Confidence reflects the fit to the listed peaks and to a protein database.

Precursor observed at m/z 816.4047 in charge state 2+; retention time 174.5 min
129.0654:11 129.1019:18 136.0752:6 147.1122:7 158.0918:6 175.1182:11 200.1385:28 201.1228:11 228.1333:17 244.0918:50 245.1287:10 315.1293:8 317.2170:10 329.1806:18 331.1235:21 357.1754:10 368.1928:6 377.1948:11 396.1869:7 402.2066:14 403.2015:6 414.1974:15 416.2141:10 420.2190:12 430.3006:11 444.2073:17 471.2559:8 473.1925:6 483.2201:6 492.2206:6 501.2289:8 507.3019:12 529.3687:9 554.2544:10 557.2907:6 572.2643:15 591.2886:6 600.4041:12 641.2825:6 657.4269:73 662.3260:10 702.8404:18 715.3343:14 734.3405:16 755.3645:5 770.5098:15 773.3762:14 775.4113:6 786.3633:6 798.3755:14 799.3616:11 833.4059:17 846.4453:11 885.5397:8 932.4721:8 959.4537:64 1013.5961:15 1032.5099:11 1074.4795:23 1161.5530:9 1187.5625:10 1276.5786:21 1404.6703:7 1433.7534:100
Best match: (cam)-GLKDEADALAVDAMR [60%]
Neutral mass: 1630.795 Da
Matched peaks: 175.1182 y1 | 377.1948 y3 | 492.2206 y4 | 591.2886 y5 | 662.3260 y6 | 775.4113 y7 | 846.4453 y8 | 1032.5099 y10 | 1161.5530 y11 | 1276.5786 y12 | 1404.6703 y13 | 702.8404 y13(2+) | 228.1333 b2 | 471.2559 b4 | 786.3633 b7 | 158.0918 y1-17 | 200.1385 a2

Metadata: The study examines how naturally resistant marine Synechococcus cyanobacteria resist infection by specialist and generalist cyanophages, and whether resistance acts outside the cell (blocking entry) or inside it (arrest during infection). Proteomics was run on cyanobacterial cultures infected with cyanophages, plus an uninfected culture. Conditions of this sample: organism: Synechococcus; treatment: cyanophage infection. Proteins were digested with trypsin. Note that the data were acquired on Q Exactive with HCD fragmentation.